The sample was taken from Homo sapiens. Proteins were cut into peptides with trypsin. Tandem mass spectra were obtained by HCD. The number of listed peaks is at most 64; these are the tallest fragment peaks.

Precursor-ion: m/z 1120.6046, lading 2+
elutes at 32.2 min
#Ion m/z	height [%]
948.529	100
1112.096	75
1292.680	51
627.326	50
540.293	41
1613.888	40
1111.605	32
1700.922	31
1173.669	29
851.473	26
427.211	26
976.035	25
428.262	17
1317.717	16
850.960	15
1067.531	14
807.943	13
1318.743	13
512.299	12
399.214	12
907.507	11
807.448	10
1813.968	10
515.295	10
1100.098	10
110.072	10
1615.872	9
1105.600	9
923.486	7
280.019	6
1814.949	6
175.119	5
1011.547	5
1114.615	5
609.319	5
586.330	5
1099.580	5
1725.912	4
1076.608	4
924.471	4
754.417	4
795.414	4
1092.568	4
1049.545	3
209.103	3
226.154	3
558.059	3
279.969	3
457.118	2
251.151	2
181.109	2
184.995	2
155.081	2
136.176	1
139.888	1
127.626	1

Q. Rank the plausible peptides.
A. FAAHISPAQGSPKPPPAASPGVR
Estimated confidence: 99%

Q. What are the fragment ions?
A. y1+ 175.119, y4+ 428.262, y5+ 515.295, y6+ 586.330, y8+ 754.417, y9+ 851.473, y10+ 948.529, y11+ 1076.608, y12+ 1173.669, y14+ 1317.717, y17+ 1613.888, y17++ 807.448, y18+ 1700.922, y18++ 850.960, y19+ 1813.968, y19++ 907.507, y20++ 976.035, y21++ 1011.547, b4+ 427.211, b5+ 540.293, b6+ 627.326, b8+ 795.414, b9+ 923.486, b11+ 1067.531, b13+ 1292.680, b18+ 1725.912, b6-H2O+ 609.319, a4+ 399.214, a5+ 512.299, p-H2O++ 1111.605, p-NH3++ 1112.096, PG internal 155.081, AH-CO internal 181.109, AH internal 209.103, PK internal 226.154, HI internal 251.151, Imm-H 110.072, y17++ iso1 807.943

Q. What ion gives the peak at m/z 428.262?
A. Ion y4+ is the peak at m/z 428.262: the last 4 residues (PGVR), charge 1+.

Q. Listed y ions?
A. y1, y4, y5, y6, y8, y9, y10, y11, y12, y14, y17, y18, y19, y20 and y21.